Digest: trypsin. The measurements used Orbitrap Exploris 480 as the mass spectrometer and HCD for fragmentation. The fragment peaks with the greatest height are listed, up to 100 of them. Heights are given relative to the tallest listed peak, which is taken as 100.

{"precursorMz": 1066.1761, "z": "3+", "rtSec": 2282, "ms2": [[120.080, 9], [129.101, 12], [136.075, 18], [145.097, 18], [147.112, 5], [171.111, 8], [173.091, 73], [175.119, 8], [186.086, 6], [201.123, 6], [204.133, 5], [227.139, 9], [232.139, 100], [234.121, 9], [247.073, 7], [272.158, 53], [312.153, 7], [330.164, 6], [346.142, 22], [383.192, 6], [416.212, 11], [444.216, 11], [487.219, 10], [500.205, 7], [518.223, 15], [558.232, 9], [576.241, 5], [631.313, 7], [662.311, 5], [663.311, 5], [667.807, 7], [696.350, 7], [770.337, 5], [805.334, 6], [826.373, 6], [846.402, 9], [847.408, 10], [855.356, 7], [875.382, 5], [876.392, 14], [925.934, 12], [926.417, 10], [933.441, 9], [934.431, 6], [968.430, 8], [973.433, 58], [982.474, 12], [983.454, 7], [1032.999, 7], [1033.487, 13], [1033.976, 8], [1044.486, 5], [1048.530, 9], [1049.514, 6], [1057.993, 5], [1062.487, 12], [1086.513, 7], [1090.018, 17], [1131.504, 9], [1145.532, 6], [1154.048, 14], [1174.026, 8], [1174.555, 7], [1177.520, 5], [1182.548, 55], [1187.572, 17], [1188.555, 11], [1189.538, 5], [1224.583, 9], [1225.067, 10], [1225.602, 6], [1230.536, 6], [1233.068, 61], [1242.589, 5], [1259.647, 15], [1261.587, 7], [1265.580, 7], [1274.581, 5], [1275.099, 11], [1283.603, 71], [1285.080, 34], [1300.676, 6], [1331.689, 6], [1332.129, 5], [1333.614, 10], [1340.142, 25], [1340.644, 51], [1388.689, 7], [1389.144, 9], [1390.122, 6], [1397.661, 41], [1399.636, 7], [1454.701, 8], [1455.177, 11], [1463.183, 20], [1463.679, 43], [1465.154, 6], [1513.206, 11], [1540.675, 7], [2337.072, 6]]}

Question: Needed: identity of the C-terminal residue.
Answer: It is arginine (R).

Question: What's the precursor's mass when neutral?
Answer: Multiplying (m/z − 1.00728) by 3 gives a neutral mass of 3195.506 Da.

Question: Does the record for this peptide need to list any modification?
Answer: Yes. To be listed: deamidation on N28.

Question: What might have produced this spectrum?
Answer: TAVMDLTTGQNTLVTTTDRDESPSFAPN[+0.9840]GR [0.99]

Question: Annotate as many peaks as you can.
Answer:
mz,ion
175.119,y1
232.139,y2
444.216,y4
846.402,y8
933.441,y9
1062.487,y10
1177.520,y11
1333.614,y12
876.392,y16++
925.934,y17++
982.474,y18++
1032.999,y19++
1090.018,y20++
1154.048,y21++
1182.548,y22++
1233.068,y23++
1283.603,y24++
1340.142,y25++
1397.661,y26++
1463.183,y27++
173.091,b2
272.158,b3
518.223,b5
631.313,b6
1224.583,b23++
1044.486,y10-H2O
1145.532,y21-NH3++
1174.026,y22-NH3++
1274.581,y24-H2O++
1275.099,y24-NH3++
1389.144,y26-NH3++
145.097,a2
171.111,internal-AV
186.086,internal-GQ
201.123,internal-VT
247.073,internal-MD
330.164,internal-DLT
346.142,internal-VMD
120.080,immonium F
847.408,y8 M+1
1340.644,y25++ M+1
1463.679,y27++ M+1

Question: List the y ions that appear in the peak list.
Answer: y1, y2, y4, y8, y9, y10, y11, y12, y16, y17, y18, y19, y20, y21, y22, y23, y24, y25, y26 and y27.

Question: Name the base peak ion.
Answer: m/z 232.139 is y2: the last 2 residues (GR), charge 1+.